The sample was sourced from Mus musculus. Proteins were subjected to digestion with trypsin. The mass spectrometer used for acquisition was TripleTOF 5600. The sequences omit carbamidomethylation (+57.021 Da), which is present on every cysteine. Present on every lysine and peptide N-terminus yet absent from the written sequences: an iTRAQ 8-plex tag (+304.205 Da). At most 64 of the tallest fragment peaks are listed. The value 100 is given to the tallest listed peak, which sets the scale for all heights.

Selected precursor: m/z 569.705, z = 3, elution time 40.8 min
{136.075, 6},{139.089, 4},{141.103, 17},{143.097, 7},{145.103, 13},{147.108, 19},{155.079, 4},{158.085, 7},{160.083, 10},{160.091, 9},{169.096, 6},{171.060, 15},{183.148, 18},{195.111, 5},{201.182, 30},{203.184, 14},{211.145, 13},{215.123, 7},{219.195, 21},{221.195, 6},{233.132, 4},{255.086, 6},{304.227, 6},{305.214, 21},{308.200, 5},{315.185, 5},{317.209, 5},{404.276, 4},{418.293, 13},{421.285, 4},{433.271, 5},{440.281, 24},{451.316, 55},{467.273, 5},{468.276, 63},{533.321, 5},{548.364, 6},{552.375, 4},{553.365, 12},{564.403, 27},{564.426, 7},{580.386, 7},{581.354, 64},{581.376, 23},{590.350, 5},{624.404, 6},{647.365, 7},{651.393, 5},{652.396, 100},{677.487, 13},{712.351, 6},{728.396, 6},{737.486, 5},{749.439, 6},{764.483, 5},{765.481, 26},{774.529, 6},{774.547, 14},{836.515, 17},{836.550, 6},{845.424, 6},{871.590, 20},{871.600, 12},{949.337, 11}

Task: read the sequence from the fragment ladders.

The precursor appears at m/z 569.705 with charge 3+; its neutral mass is 1706.093 Da.

y ions read from the C-terminal end; the starting point is water plus a proton (19.018):
y1 451.316: +432.298 = K(+304.21)
y2 564.403: +113.087 = L/I
y3 677.487: +113.084 = L/I
y4 774.547: +97.060 = P
y5 871.590: +97.043 = P
Step from the final y ion to the whole peptide (MH+): 835.51 = an unresolved gap

Series: b; read from: N-terminus; start: a proton (1.007):
b1 468.276: +467.269 = Y with the terminal +304.21
b2 581.354: +113.078 = L/I
b3 652.396: +71.042 = A
b4 765.481: +113.085 = L/I
b5 836.515: +71.034 = A

Answer: the peptide is YLAIAPPIIK, with calculated mass 1706.096 Da. Caveat: nothing in these steps tells L from I.

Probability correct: 99%
Labelled peaks:
- 652.396: b3+
- 581.354: b2+
- 468.276: b1+
- 451.316: y1+
- 564.403: y2+
- 765.481: b4+
- 440.281: a1+
- 305.214: tag ion
- 871.590: y5+
- 183.148: internal PI-CO
- 836.515: b5+
- 141.103: internal AP-CO
- 774.547: y4+
- 677.487: y3+
- 211.145: internal PI
- 553.365: a2+
- 136.075: Y immonium
- 624.404: a3+
- 169.096: internal AP
- 737.486: a4+
- 195.111: internal PP